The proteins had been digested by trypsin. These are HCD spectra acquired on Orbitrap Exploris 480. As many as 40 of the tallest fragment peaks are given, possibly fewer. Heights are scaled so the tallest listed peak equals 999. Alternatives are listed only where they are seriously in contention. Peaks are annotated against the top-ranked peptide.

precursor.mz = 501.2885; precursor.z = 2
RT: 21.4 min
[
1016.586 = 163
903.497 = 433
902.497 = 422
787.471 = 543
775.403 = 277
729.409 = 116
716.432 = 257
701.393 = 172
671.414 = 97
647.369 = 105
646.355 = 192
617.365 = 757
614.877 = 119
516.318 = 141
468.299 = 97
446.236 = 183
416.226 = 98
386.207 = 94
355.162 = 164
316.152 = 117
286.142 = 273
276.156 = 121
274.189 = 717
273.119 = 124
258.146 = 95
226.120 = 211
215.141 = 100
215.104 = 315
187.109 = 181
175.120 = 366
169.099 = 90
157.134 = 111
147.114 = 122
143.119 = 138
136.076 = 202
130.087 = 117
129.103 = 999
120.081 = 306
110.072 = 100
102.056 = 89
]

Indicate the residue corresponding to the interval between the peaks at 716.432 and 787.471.
The observed gap, 71.039, agrees with the residue mass of alanine (A), 71.037.

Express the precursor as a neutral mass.
Subtract 1.00728 from the m/z and multiply the result by 2: 1000.562 Da.

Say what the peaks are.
{"175.120": "y1", "516.318": "y4", "617.365": "y5", "716.432": "y6", "787.471": "y7", "902.497": "y8", "215.104": "b2", "286.142": "b3", "187.109": "a2", "258.146": "a3", "102.056": "immonium E"}

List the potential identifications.
- VDAVTEVLR | very high
Probably co-isolated: VGNTLLKESIGDVR (3+), giving y2 274.189, y4 446.236, y6 646.355, y7 775.403, y8 903.497